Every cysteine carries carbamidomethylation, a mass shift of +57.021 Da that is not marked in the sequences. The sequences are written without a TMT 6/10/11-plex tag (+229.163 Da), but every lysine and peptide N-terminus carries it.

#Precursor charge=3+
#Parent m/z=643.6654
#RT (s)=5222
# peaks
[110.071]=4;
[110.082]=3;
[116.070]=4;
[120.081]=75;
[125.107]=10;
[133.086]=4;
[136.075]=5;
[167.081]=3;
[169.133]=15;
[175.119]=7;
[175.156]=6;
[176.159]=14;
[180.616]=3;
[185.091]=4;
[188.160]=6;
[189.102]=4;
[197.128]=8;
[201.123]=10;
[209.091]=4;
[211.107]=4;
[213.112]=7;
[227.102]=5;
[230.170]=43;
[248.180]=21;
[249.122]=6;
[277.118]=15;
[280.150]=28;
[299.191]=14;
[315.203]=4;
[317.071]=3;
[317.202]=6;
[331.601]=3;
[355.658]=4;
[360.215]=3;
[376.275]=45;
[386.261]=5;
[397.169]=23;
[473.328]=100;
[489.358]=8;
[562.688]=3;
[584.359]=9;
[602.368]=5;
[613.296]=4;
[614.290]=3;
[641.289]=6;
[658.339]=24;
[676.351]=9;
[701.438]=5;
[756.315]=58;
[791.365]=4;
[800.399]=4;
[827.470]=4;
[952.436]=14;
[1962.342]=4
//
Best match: S[Phospho]PFDPVFEVEPK, probability 0.99
Precursor mass error: +0.3 ppm | Bonds covered: 8 of 11 | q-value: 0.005 | Protein match: Activity-dependent neuroprotector homeobox protein (ADNP, Q9H2P0) | Residues: 891-902 | Protein's organism: Homo sapiens | Precursor neutral mass: 1927.974 Da | Termini: one end was not made by the enzyme | Residues whose order the peaks leave open: P2-F3, P5-V6, F7-E8
Peak annotations: [(473.33, "y2"), (120.08, "imm. F"), (756.32, "b4"), (376.28, "y1"), (230.17, "whole tag"), (658.34, "b4-H3PO4"), (397.17, "b1"), (169.13, "int. PV-CO"), (277.12, "int. FE"), (952.44, "b6"), (584.36, "y3-H2O"), (197.13, "int. PV"), (641.29, "b3"), (249.12, "int. FE-CO"), (602.37, "y3"), (227.10, "int. EP"), (701.44, "y4"), (209.09, "int. EP-H2O"), (613.30, "a3")]

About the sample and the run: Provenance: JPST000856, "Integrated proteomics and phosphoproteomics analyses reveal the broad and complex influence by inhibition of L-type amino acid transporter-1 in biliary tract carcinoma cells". Sample: Homo sapiens. Experimental condition: strain: KKU-100; material: biliary tract cancer cells; extract: IMAC phosphopeptide enrichment. The protease used was trypsin. Note that the instrument was Q Exactive.